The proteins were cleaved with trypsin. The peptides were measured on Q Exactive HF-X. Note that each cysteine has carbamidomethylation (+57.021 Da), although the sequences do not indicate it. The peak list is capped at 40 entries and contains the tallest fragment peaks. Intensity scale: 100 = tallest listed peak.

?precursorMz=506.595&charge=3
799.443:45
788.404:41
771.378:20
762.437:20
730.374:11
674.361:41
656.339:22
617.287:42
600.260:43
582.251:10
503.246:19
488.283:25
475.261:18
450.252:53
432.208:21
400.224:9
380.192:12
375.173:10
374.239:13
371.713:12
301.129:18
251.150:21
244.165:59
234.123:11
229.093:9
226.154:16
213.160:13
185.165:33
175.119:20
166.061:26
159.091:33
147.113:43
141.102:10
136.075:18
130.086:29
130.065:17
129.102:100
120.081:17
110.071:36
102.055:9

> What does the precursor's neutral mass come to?
Multiplying (m/z − 1.00728) by 3 gives a neutral mass of 1516.763 Da.

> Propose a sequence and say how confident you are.
KTSDANINWNNLK
Posterior probability: 99%

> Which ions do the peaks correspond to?
129.102 → y1-H2O
147.113 → y1
600.260 → b6-NH3
617.287 → b6
788.404 → y6
674.361 → y5
159.091 → imm. W
130.086 → y1-NH3
488.283 → y4
432.208 → b4
771.378 → y6-NH3
503.246 → b5
374.239 → y3
730.374 → b7

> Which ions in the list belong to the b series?
b4, b5, b6 and b7.

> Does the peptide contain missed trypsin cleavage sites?
1: after K1.

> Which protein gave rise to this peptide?
Serotransferrin (TF, Q29443, Bos taurus), residues 456 to 468.